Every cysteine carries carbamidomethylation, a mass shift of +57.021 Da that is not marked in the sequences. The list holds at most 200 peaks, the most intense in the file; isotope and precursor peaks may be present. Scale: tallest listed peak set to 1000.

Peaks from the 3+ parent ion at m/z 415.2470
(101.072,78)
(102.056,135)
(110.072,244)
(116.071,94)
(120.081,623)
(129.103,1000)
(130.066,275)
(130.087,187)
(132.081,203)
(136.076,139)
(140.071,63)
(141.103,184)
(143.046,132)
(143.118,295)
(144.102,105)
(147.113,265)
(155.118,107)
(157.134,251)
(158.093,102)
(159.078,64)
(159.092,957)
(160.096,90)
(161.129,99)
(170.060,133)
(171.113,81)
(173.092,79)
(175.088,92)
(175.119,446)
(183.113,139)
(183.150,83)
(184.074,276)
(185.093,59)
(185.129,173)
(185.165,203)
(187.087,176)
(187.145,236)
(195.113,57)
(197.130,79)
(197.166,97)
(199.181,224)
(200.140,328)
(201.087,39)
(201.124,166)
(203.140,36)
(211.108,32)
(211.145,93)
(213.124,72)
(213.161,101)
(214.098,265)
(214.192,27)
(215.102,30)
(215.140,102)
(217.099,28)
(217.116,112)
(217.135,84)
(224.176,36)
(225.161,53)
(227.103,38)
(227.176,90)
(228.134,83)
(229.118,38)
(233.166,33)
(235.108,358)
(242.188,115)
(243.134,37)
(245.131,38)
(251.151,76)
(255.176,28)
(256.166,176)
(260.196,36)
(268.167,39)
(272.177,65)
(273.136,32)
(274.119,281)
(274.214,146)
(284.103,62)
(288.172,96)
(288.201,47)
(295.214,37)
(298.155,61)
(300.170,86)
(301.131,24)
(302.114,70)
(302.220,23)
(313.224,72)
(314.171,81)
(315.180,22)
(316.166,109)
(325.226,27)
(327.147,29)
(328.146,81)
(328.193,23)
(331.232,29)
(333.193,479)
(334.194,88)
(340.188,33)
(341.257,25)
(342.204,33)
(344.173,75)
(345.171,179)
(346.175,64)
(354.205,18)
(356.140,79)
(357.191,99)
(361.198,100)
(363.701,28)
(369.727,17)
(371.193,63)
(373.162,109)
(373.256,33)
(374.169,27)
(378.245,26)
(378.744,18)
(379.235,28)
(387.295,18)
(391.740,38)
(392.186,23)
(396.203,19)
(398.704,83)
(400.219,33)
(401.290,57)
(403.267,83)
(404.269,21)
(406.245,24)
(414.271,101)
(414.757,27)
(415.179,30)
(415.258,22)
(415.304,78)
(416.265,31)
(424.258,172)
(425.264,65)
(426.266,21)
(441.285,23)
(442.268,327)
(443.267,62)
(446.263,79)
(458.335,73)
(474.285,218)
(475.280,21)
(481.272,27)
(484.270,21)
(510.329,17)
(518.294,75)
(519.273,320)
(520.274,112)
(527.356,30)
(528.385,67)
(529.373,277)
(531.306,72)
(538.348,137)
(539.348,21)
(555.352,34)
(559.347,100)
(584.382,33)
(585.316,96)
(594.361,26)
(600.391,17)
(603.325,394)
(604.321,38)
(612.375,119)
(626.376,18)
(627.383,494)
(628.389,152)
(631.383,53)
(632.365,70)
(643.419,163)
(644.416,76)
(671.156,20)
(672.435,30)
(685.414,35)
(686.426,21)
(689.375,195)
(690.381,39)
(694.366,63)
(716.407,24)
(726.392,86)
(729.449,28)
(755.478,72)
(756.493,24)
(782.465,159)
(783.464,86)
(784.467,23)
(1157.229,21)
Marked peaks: y(1)-H2O 129.103, imm W 159.092, y(2) 333.193, b(4) 442.268, y(3) 519.273, y(1) 147.113, y(5) 689.375, y(1)-NH3 130.087, b(4)-H2O 424.258, imm E 102.056, b(6) 612.375, b(2) 242.188, y(3)+i 520.274, y(2)-NH3 316.166, a(4) 414.271, internal-GLW 357.191, imm W+i 160.096, y(2)+i 334.194, internal-LAE 314.171, b(4)-NH3^2 213.124, b(3) 313.224, y(4) 632.365, b(4)-H2O+i 425.264, internal-AEIG 371.193, b(4)+i 443.267, b(2)-NH3 225.161, y(5)+i 690.381, b(3)-H2O 295.214, b(2)-H2O 224.176, b(5) 555.352, a(6) 584.382, a(5) 527.356, a(2) 214.192, b(6)-H2O 594.361, y(2)-H2O 315.180, b(4)-H2O+2i 426.266
Best match: KLAEIGLWWK
How sure: very high
Molecular formula: C62H94N14O13
Precursor mass error: +5.4 ppm
Matched intensity: 29%
Cleavages seen: 8 of 9
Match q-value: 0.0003
Source protein: S-adenosyl-L-methionine-dependent methyltransferase (NCU04909, Q7S3V8)
Measured neutral mass: 1242.719 Da
Residues the ladder does not order: K1-L2

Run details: Material from Neurospora crassa was analysed. Sample details: strain: FGSC 2489; genotype: wild type; medium: Vogel's salts, pre-grown on 2% sucrose; treatment: cellobiose; dose: 0.5%; time: 2 minute. Digestion enzyme: trypsin. Analysis was carried out on Q Exactive.